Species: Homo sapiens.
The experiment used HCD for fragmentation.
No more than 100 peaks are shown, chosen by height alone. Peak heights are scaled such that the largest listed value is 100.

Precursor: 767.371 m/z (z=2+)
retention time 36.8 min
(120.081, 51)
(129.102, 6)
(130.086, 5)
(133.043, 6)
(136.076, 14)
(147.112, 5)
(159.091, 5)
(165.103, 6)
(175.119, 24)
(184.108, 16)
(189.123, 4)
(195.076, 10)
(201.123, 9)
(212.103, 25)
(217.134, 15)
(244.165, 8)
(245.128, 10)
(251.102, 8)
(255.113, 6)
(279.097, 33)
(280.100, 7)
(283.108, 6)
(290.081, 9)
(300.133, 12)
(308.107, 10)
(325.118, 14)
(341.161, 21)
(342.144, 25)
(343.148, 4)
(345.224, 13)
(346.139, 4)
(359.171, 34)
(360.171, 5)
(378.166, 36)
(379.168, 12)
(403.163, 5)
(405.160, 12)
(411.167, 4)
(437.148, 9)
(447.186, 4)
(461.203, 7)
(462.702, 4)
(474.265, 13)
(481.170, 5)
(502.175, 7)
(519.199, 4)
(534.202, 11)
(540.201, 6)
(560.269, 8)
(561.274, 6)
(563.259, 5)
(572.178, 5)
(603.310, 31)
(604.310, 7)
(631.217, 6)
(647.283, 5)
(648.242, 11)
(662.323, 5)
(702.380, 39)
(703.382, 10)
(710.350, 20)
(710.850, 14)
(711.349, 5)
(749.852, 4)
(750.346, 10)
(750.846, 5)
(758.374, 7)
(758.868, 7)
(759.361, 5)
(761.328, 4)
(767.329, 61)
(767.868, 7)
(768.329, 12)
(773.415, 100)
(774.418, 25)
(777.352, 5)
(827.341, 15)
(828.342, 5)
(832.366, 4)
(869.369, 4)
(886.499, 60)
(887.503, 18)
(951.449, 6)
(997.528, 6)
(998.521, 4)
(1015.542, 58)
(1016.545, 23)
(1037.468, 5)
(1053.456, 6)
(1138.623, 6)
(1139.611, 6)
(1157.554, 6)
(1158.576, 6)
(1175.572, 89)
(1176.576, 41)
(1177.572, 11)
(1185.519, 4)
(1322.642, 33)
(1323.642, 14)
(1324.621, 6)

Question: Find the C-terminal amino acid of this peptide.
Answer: It is arginine (R).

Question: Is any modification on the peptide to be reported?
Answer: Yes. On the peptide: carbamidomethylation on C4.

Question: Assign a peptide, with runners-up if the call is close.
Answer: NPFC[Carbamidomethyl]EIAVEEAVR, confident

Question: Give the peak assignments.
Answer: 175.119 = y1, 345.224 = y3, 474.265 = y4, 603.310 = y5, 702.380 = y6, 773.415 = y7, 886.499 = y8, 1015.542 = y9, 1175.572 = y10, 1322.642 = y11, 710.350 = y12++, 212.103 = b2, 359.171 = b3, 519.199 = b4, 648.242 = b5, 761.328 = b6, 832.366 = b7, 997.528 = y9-H2O, 1157.554 = y10-H2O, 195.076 = b2-NH3, 341.161 = b3-H2O, 342.144 = b3-NH3, 502.175 = b4-NH3, 631.217 = b5-NH3, 184.108 = a2, 217.134 = int(PF-CO), 245.128 = int(PF), 290.081 = int(C[Carbamidomethyl]E), 308.107 = int(FC[Carbamidomethyl]), 403.163 = int(C[Carbamidomethyl]EI), 405.160 = int(PFC[Carbamidomethyl]), 437.148 = int(FC[Carbamidomethyl]E), 534.202 = int(PFC[Carbamidomethyl]E), 647.283 = int(PFC[Carbamidomethyl]EI), 120.081 = Imm-F, 133.043 = Imm-C(cam), 343.148 = b3-NH3 isotope, 360.171 = b3 isotope, 604.310 = y5 isotope, 703.382 = y6 isotope, 710.850 = y12++ isotope, 711.349 = y12++ 2nd isotope, 774.418 = y7 isotope, 887.503 = y8 isotope, 1016.545 = y9 isotope, 1176.576 = y10 isotope, 1177.572 = y10 2nd isotope, 1323.642 = y11 isotope

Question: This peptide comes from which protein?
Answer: Electron transfer flavoprotein subunit beta (ETFB, P38117), residues 39 to 51.

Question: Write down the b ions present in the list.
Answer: b2, b3, b4, b5, b6 and b7.